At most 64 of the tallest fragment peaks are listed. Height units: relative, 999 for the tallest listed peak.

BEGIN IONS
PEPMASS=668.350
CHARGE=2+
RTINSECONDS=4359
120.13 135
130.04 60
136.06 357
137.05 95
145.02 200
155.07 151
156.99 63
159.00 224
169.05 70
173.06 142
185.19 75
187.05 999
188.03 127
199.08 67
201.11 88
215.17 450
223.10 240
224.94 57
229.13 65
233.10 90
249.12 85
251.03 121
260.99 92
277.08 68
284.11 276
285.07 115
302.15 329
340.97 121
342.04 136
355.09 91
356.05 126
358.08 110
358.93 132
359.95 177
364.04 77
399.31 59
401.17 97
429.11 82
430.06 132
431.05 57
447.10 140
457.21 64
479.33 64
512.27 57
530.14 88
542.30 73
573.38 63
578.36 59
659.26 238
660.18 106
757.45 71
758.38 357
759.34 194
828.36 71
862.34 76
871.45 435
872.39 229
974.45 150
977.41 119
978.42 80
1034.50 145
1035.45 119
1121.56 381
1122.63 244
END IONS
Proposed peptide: DVSYLVEEVFK(+8)
ID confidence: 0.99
Modifications: a heavy SILAC label on K11
Molecular formula: C56[13C]6H94N10[15N]2O20
Theoretical neutral mass: 1334.6849 Da
Intensity explained: 52%
Protein: tRNA threonylcarbamoyladenosine dehydratase 2 (TCD2, P36101)
Residues the ladder does not order: D1-V2, S3-Y4, V6-E7
Assignments:
120.13,Imm-F
136.06,Imm-Y
155.07,y1
187.05,a2
215.17,b2
284.11,b3-H2O or y2-H2O
302.15,y2
401.17,y3
447.10,b4-H2O
512.27,y4-H2O
530.14,y4
578.36,b5
758.38,y6
759.34,y6 M+1
871.45,y7
872.39,y7 M+1
1034.50,y8 or b9
1121.56,y9
1122.63,y9 M+1

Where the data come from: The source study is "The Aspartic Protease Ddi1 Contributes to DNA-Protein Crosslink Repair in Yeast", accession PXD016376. The biological source of the sample is Saccharomyces cerevisiae. Sample details: material: chromatin fraction. The sample was digested using trypsin. The instrument was Orbitrap Fusion, and the fragmentation method was HCD. Fragment tolerance: 0.5 m/z.